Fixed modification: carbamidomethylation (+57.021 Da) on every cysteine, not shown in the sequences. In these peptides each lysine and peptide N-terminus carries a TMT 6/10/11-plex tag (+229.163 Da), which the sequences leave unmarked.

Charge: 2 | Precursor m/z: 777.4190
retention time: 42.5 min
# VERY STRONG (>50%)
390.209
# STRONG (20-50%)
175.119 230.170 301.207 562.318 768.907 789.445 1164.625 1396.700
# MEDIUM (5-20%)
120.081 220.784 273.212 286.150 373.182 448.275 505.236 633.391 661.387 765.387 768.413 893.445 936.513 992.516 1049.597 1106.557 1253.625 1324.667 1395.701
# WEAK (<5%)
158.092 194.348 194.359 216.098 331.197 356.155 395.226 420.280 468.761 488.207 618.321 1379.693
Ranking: {"AFNVQFLDSQR": 0.99}
Modified residues: only the fixed ones
Elemental formula: C67[13C]4H109N18[15N]O20
Calculated mass: 1552.8201 Da
Error: +2.2 ppm
Explained intensity: 85%
Cleavages seen: 9 of 10
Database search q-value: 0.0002
From protein: Single-stranded DNA-binding protein (DQK91_13305, A0A6P1ZJ08)
Order taken from the database: S9-Q10
Ions assigned: 120.081 is F immonium | 158.092 is y1-NH3 | 175.119 is y1 | 216.098 is int(SQ) | 230.170 is whole tag | 273.212 is a1 | 286.150 is y2-NH3 | 301.207 is b1 | 373.182 is y3-NH3 | 390.209 is y3 | 420.280 is a2 | 448.275 is b2 | 488.207 is y4-NH3 | 505.236 is y4 | 562.318 is b3 | 618.321 is y5 | 633.391 is a4 | 661.387 is b4 | 765.387 is y6 | 768.413 is prec-H2O++ | 768.907 is prec-NH3++ | 789.445 is b5 | 893.445 is y7 | 936.513 is b6 | 992.516 is y8 | 1049.597 is b7 | 1106.557 is y9 | 1164.625 is b8 | 1253.625 is y10

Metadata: Species: Oceanidesulfovibrio marinus. A sulfate-reducing bacterium isolated from deep-sea cold seep sediment was grown in sulfate-reducing medium with different added sulfur sources (sulfate, thiosulfate, sulfite, sulfide) or incubated in situ at a cold seep versus the laboratory, and its proteome was compared by TMT-labelled quantitative proteomics. The runs are high-pH reverse-phase fractions of a pooled TMT-labelled peptide mixture. Digest: trypsin. The fragmentation method was HCD, and the measurements were made on Q Exactive Plus.